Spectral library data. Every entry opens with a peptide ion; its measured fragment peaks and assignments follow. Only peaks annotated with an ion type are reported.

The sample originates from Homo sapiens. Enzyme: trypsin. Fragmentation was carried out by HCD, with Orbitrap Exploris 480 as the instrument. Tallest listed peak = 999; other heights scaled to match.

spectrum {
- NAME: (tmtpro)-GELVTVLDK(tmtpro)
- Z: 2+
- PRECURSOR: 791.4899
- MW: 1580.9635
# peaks
    305.214 = 431 [cleaved tag]
    362.236 = 191 [b1]
    451.320 = 999 [y1]
    463.283 = 150 [a2]
    491.278 = 817 [b2]
    566.347 = 370 [y2]
    576.368 = 250 [a3]
    604.363 = 945 [b3]
    675.438 = 158 [a4]
    679.431 = 497 [y3]
    703.431 = 858 [b4]
    778.499 = 241 [y4]
    786.468 = 321 [b5-H2O]
    804.478 = 619 [b5]
    875.554 = 100 [a6]
    879.547 = 419 [y5]
    885.537 = 318 [b6-H2O]
    903.547 = 383 [b6]
    978.616 = 134 [y6]
    1016.631 = 190 [b7]
    1091.699 = 68 [y7]
    1131.659 = 313 [b8]
}
Confidence: near certain, 99%

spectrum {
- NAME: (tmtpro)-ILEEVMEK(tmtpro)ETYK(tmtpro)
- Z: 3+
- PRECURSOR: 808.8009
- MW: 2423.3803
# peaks
    136.076 = 244 [imm(Y)]
    305.214 = 622 [cleaved tag]
    390.304 = 302 [a1]
    418.298 = 642 [b1]
    451.320 = 999 [y1]
    531.382 = 204 [b2]
    614.384 = 176 [y2]
    660.425 = 202 [b3]
    715.430 = 228 [y3]
    789.468 = 368 [b4]
    844.473 = 154 [y4]
    888.535 = 251 [b5]
}
Confidence: near certain, 99%

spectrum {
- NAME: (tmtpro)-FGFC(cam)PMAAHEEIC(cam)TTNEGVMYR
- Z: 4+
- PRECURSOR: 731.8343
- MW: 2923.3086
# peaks
    110.071 = 896 [imm(H)]
    120.081 = 999 [imm(F)]
    136.076 = 175 [imm(Y)]
    175.119 = 462 [y1]
    209.103 = 129 [int. AH]
    216.098 = 142 [int. TN]
    267.109 = 143 [int. HE]
    300.138 = 148 [int. PMA]
    305.214 = 130 [cleaved tag]
    321.156 = 213 [y2-NH3]
    338.182 = 210 [y2]
    396.151 = 135 [int. HEE]
    452.283 = 286 [b1]
    469.223 = 419 [y3]
    509.304 = 978 [b2]
    568.291 = 149 [y4]
    625.313 = 906 [y5]
    628.378 = 358 [a3]
    656.373 = 918 [b3]
    662.318 = 198 [b9++]
    726.840 = 401 [b10++]
    754.356 = 354 [y6]
    788.408 = 162 [a4]
    791.361 = 681 [b11++]
    816.403 = 576 [b4]
    847.903 = 146 [b12++]
    868.398 = 505 [y7]
    969.445 = 195 [y8]
    1115.534 = 197 [b7]
    1186.571 = 363 [b8]
}
Confidence: near certain, 99%

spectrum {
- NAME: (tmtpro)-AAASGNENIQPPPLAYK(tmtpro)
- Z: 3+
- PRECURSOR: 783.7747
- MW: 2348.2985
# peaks
    305.214 = 602 [cleaved tag]
    376.251 = 482 [b1]
    447.289 = 525 [b2]
    451.320 = 794 [y1]
    496.809 = 999 [y6++]
    518.326 = 868 [b3]
    605.356 = 481 [b4]
    614.383 = 637 [y2]
    662.378 = 377 [b5]
    685.421 = 656 [y3]
    776.423 = 489 [b6]
    895.557 = 547 [y5]
    905.464 = 401 [b7]
    992.610 = 467 [y6]
    1019.507 = 514 [b8]
    1089.664 = 415 [y7]
}
Confidence: near certain, 99%

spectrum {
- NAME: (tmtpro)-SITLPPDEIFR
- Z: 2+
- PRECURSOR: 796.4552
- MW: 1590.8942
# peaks
    120.081 = 722 [imm(F)]
    158.092 = 284 [y1-NH3]
    175.119 = 999 [y1]
    305.214 = 891 [cleaved tag]
    392.246 = 405 [b1]
    564.313 = 778 [y4]
    606.378 = 381 [b3]
    719.463 = 317 [b4]
    856.419 = 287 [y7-NH3]
    873.446 = 515 [y7]
}
Confidence: near certain, 99%

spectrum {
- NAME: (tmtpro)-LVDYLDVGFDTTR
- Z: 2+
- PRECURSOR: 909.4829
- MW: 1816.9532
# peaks
    120.081 = 495 [imm(F)]
    136.076 = 327 [imm(Y)]
    175.119 = 633 [y1]
    305.214 = 611 [cleaved tag]
    377.214 = 744 [y3]
    390.304 = 244 [a1]
    418.298 = 432 [b1]
    632.394 = 401 [b3]
    795.399 = 999 [y7]
    795.457 = 138 [b4]
    1023.574 = 175 [b6]
    1186.573 = 368 [y10]
}
Confidence: near certain, 99%